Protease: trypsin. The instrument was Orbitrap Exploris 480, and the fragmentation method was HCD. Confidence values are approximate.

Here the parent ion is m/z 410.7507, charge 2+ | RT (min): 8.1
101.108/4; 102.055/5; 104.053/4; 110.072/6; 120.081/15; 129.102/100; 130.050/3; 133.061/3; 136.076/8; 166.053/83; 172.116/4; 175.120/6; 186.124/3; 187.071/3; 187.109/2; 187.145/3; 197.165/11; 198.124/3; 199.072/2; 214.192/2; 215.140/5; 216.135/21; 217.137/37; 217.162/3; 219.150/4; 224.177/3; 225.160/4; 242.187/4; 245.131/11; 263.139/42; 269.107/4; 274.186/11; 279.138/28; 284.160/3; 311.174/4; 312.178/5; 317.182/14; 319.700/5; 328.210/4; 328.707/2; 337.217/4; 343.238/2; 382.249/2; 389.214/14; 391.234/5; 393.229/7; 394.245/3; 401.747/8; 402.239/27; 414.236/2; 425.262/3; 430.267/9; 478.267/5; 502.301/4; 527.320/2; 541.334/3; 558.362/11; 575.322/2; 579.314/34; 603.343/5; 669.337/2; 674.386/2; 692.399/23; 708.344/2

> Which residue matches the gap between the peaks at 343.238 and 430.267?
It works out to 87.029, which fits serine (S) (residue mass 87.032).

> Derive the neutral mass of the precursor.
819.487 Da, found by subtracting 1.00728 from the m/z and multiplying the difference by 2.

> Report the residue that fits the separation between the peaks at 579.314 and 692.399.
Measured gap 113.085 versus residue mass 113.084: a match to leucine or isoleucine (L/I).

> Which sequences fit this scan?
- KLTSKPF	firm

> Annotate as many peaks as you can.
263.139 y2; 579.314 y5; 402.239 parent-17^2+; 692.399 y6; 120.081 imm. F; 317.182 int. TSK; 558.362 b5; 430.267 b4; 401.747 parent-18^2+; 478.267 y4; 319.700 b6-17^2+; 391.234 y3; 101.108 a1; 225.160 b2-17; 328.210 b6^2+; 242.187 b2; 224.177 b2-18; 541.334 b5-17; 674.386 y6-18; 414.236 int. TSKP; 343.238 b3; 214.192 a2

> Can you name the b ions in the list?
b2, b3, b4, b5 and b6.